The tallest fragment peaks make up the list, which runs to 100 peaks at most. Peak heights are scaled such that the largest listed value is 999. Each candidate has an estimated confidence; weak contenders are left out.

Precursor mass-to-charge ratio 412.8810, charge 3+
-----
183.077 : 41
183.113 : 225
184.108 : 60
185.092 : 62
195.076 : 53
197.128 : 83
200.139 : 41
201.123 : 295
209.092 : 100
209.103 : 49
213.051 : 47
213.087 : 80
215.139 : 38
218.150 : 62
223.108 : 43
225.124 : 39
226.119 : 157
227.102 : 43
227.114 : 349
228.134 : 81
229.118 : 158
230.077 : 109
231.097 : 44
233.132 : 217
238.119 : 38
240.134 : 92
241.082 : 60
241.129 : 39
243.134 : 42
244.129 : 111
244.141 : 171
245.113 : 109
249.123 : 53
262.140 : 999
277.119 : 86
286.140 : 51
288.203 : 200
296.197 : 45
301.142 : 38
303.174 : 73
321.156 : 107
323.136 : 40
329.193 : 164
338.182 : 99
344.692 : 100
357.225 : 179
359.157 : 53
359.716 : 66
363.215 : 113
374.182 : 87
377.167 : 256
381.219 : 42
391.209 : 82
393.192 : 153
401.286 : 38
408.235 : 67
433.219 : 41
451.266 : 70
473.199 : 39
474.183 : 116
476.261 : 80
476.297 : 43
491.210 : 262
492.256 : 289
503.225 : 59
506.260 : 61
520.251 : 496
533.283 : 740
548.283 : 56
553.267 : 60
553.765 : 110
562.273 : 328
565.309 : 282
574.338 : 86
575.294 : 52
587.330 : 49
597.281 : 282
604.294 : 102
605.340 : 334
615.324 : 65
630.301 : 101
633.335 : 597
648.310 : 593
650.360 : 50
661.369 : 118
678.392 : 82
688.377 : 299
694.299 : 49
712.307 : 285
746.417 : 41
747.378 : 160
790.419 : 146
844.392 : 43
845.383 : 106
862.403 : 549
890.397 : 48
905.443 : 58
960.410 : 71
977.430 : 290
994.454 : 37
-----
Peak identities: 262.14 = y2 | 377.17 = y3 | 491.21 = y4 | 604.29 = y5 | 562.27 = y9++ | 201.12 = b2 | 357.23 = b3 | 633.34 = b5 | 746.42 = b6 | 244.13 = y2-H2O | 245.11 = y2-NH3 | 359.16 = y3-H2O | 473.20 = y4-H2O | 474.18 = y4-NH3 | 553.27 = y9-H2O++ | 553.77 = y9-NH3++ | 183.11 = b2-H2O | 615.32 = b5-H2O | 605.34 = a5 | 391.21 = int SRF | 433.22 = int RFE | 520.25 = int SRFE
Top candidate: LSRFELNDDK
Confidence: 90%
Modified residues: none | Chemical formula: C53H85N15O19 | Calculated mass: 1235.6146 Da | Precursor error: +5.3 ppm | Intensity explained: 35% | Protein: Zeta-carotene desaturase (CT1414, Q8KCK1) | Taxon: Chlorobaculum tepidum | Neutral mass: 1235.621 Da | Order not shown by the fragments: F4-E5, D9-K10

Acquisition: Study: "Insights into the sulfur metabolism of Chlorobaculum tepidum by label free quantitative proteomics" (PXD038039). The sample material stems from Chlorobaculum tepidum TLS. The sample: material: whole cell lysate; time: 40 hours post incubation. The digest was prepared with trypsin. Ion dissociation was performed by HCD.